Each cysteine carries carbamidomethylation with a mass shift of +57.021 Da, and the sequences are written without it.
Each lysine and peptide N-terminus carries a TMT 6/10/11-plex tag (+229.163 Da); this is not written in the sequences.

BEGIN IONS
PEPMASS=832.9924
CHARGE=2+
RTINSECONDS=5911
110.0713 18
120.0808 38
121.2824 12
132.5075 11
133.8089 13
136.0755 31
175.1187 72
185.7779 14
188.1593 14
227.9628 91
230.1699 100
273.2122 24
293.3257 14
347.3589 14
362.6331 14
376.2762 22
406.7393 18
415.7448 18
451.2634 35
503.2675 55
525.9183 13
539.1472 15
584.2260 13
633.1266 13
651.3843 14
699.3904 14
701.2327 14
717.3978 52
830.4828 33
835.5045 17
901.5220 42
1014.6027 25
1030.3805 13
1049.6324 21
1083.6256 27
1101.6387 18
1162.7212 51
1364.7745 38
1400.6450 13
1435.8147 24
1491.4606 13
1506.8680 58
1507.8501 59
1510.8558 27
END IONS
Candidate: ASDLTLALSIYLR
Confidence in the match: 0.99
Chemical formula: C73[13C]4H130N17[15N]O22
Calculated mass: 1663.9712 Da
Mass error: -0.5 ppm
Cleavages seen: 10 of 12
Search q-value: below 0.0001
Source protein: Clathrin heavy chain (Chc, P29742)
Residues: 470-482
Taxon: Drosophila melanogaster
Order taken from the database: S2-D3, Y11-L12
Labelled peaks:
175.1187: y1
451.2634: y3
651.3843: y5
835.5045: y7
1049.6324: y9
1162.7212: y10
1364.7745: y12
503.2675: b3
717.3978: b5
830.4828: b6
901.5220: b7
1014.6027: b8
1101.6387: b9
699.3904: b5-H2O
1083.6256: b9-H2O
273.2122: a1
136.0755: immonium Y
230.1699: whole tag

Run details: Source species: Drosophila melanogaster. Experimental condition: material: embryos; time: 18-24 h after egg laying; extract: anti-HA immunoprecipitation; mixed conditions: BRWD3-HA IP and Oregon-R control IP, 3 replicates each. Protease used: trypsin. Recorded with HCD fragmentation (instrument: Orbitrap Fusion).